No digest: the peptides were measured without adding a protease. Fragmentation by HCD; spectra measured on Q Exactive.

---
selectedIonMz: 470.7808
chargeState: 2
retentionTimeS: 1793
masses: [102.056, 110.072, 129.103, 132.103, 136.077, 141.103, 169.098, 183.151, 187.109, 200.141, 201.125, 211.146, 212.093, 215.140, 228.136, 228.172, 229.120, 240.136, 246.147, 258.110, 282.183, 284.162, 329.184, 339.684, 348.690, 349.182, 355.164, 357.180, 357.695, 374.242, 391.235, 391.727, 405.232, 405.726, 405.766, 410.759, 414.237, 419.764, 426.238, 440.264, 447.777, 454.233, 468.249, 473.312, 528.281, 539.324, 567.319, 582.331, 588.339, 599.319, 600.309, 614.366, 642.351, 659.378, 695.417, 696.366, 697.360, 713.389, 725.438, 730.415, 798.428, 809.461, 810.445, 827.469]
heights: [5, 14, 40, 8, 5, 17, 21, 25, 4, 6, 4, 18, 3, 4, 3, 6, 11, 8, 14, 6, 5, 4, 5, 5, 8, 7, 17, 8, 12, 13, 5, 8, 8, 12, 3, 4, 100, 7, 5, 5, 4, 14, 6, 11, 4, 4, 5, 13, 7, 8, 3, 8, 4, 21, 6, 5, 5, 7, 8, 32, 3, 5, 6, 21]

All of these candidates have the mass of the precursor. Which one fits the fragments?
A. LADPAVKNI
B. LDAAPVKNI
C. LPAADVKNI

Answer: C

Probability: 0.99
Marked peaks: 132.103 -> y1 +I, 246.147 -> y2 +N, 374.242 -> y3 +K, 473.312 -> y4 +V, 588.339 -> y5 +D, 659.378 -> y6 +A, 730.415 -> y7 +A, 827.469 -> y8 +P, 414.237 -> y8++, 211.146 -> b2 +LP, 282.183 -> b3 +A, 468.249 -> b5 +AD, 567.319 -> b6 +V, 695.417 -> b7 +K, 809.461 -> b8 +N, 405.232 -> b8++, 228.136 -> y2-H2O, 229.120 -> y2-NH3, 642.351 -> y6-NH3, 713.389 -> y7-NH3, 810.445 -> y8-NH3, 405.726 -> y8-NH3++, 183.151 -> a2, 539.324 -> a6, 141.103 -> PA-CO internal, 169.098 -> PA internal, 228.172 -> VK internal, 240.136 -> PAA internal, 258.110 -> AAD internal, 355.164 -> PAAD internal, 357.180 -> AADV internal, 454.233 -> PAADV internal, 582.331 -> PAADVK internal